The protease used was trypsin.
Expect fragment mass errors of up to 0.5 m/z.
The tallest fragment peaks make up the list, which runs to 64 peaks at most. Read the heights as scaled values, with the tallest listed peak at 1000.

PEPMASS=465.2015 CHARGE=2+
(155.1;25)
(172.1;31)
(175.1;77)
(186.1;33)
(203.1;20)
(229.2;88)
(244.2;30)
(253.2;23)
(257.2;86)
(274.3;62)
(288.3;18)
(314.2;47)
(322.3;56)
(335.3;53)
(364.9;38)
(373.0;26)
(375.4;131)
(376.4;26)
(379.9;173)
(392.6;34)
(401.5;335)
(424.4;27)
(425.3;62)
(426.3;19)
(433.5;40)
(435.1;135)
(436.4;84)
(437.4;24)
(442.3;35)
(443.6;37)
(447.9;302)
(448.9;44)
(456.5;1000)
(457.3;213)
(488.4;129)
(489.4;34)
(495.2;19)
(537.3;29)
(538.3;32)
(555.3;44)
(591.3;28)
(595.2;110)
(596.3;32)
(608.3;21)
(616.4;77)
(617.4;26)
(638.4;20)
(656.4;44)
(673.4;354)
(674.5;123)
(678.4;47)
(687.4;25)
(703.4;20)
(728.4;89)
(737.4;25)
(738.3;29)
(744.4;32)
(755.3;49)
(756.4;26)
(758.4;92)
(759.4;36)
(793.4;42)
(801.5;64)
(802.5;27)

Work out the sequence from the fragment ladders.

Precursor record: m/z 465.2015 | charge 2+ | neutral mass 928.388 Da.

Start at 19.018 (water plus a proton) and follow the y series from the C-terminus:
y1 175.1: +156.1 = R
y2 322.3: +147.2 = possibly F, or M(+15.99)
y3 435.1: +112.8 = L/I
y4 595.2: +160.1 = C(+57.02)
y5 758.4: +163.2 = Y
Whole peptide (MH+) minus the last y ion: 171.0 = perhaps G + N (order unknown)

b ladder (N-terminus first), start = proton (1.007):
b2 172.1: +171.1 = perhaps G + N (order unknown)
b4 495.2: +323.1 = perhaps C(+57.02) + Y, or H + W (order unknown)
b5 608.3: +113.1 = L/I
b6 755.3: +147.0 = possibly F, or M(+15.99)
(MH+ - H2O) less the final b ion: 156.1 = R

Together the steps give [171.1]YC(+57.02)L[147.0]R, with each open stretch written as its mass. Mass does not tell L from I, so L stands for either.

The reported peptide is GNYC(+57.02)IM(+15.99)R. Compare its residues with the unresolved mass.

GN accounts for the 171.1 gap (calc. 171.064).
M(+15.99) accounts for the 147.0 gap (calc. 147.035).
Calculated mass 928.390 Da; observed 928.388 Da.

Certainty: 99%
What each peak is: [(175.1, "y1+ +R"), (322.3, "y2+ +M(+15.99)"), (435.1, "y3+ +I"), (595.2, "y4+ +C(+57.02)"), (758.4, "y5+ +Y"), (379.9, "y5++"), (172.1, "b2+ +GN"), (495.2, "b4+ +YC(+57.02)"), (608.3, "b5+ +I"), (755.3, "b6+ +M(+15.99)"), (155.1, "b2-NH3+"), (591.3, "b5-NH3+"), (738.3, "b6-NH3+"), (456.5, "parent-H2O++"), (596.3, "y4+ isotope"), (756.4, "b6+ isotope"), (759.4, "y5+ isotope")]